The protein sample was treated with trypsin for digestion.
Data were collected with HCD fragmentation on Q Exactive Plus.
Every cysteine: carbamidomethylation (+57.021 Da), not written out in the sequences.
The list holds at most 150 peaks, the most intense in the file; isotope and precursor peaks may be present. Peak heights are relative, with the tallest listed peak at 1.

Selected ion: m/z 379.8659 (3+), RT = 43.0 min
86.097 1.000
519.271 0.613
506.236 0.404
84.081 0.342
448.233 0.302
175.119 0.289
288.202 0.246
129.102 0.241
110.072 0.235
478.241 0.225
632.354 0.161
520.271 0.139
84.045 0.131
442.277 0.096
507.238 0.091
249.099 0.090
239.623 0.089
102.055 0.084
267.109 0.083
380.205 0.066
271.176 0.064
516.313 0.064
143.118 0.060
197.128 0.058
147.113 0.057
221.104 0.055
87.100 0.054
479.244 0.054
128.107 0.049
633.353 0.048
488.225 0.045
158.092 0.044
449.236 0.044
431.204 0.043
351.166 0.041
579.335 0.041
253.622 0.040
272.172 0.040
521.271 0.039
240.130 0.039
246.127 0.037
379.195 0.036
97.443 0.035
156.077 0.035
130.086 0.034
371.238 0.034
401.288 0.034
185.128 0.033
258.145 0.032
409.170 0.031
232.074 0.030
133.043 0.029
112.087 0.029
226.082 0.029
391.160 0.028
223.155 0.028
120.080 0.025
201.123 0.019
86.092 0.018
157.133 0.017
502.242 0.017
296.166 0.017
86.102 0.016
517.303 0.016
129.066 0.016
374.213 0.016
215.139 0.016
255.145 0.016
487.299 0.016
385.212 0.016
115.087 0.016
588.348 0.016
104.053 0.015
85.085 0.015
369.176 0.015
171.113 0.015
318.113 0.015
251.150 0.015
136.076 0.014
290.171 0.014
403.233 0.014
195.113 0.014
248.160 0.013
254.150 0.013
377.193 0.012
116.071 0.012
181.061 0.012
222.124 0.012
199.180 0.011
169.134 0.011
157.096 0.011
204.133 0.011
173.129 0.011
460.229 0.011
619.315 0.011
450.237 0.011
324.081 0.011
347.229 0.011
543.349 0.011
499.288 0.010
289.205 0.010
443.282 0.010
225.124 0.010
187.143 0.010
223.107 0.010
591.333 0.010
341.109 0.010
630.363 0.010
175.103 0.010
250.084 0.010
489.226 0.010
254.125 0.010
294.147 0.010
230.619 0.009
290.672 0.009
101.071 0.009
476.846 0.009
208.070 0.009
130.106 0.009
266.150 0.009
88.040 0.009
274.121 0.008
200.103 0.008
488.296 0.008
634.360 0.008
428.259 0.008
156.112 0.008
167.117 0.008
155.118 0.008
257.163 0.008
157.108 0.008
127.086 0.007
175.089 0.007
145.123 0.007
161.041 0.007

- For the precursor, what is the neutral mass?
  1136.576 Da [(m/z − 1.00728) × 3].

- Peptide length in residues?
  Residues: 9.

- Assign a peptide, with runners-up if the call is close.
  - [Gln->pyro-Glu]-QKEHIACLR - near certain, 99%

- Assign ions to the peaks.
  y1 (175.119), y2 (288.202), y3 (448.233), y4 (519.271), y5 (632.354), y6++ (385.212), b3 (369.176), b4 (506.236), b4++ (253.622), b5 (619.315), y1-H2O (157.108), y1-NH3 (158.092), y2-NH3 (271.176), y3-NH3 (431.204), y4-NH3 (502.242), b2-H2O (222.124), b2-NH3 (223.107), b3-H2O (351.166), b4-H2O (488.225), a1 (84.045), a4 (478.241), internal-IA-CO (157.133), internal-IA (185.128), internal-HI-CO (223.155), internal-AC (232.074), internal-CL-CO (246.127), internal-EH-H2O (249.099), internal-HI (251.150), internal-KE (258.145), internal-EH (267.109), internal-CL (274.121), immonium K-NH3 (84.081), immonium L/I (86.097), immonium Q (101.071), immonium E (102.055), immonium H (110.072), immonium R-NH3 (112.087), immonium C(cam) (133.043), immonium K-NH3 isotope (85.085), immonium L/I isotope (87.100), b4++ isotope (254.125), y2 isotope (289.205), y3 isotope (449.236), y3 2nd isotope (450.237), a4 isotope (479.244), b4-H2O isotope (489.226), b4 isotope (507.238), y4 isotope (520.271), y4 2nd isotope (521.271), y5 isotope (633.353), y5 2nd isotope (634.360)